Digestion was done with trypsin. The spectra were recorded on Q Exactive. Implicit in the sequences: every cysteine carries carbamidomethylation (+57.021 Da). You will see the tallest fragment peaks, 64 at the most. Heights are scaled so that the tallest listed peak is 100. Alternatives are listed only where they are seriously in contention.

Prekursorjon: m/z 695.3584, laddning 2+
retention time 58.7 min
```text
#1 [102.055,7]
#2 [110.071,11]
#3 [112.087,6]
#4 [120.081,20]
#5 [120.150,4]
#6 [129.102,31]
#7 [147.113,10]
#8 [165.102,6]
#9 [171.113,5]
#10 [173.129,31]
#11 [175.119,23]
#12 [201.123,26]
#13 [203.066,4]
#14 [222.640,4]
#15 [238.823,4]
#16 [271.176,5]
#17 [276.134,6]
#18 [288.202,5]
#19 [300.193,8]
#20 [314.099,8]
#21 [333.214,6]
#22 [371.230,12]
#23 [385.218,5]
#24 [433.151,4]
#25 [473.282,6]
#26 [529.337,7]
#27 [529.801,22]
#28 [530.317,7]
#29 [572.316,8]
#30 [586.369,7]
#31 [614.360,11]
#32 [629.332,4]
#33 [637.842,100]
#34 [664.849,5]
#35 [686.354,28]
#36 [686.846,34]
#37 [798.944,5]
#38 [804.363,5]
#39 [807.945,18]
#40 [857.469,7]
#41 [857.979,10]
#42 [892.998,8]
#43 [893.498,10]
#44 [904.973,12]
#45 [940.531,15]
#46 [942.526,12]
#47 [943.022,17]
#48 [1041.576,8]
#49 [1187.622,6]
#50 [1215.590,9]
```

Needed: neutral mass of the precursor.
1388.702 Da = 2 × (m/z − 1.00728).

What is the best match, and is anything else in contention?
DSETSQRLANLR
Est. probability: 99%

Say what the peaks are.
m/z 102.06: imm(E)
m/z 112.09: imm(R-NH3)
m/z 175.12: y1
m/z 203.07: b2
m/z 271.18: y2-NH3
m/z 288.20: y2
m/z 314.10: b3-H2O
m/z 385.22: y3-NH3
m/z 433.15: b4
m/z 473.28: y4
m/z 529.80: y9(2+)
m/z 586.37: y5
m/z 629.33: y11-NH3(2+)
m/z 637.84: y11(2+)
m/z 686.35: precursor-H2O(2+)
m/z 686.85: precursor-NH3(2+)
m/z 940.53: y8-NH3
m/z 1041.58: y9-NH3
m/z 1215.59: b11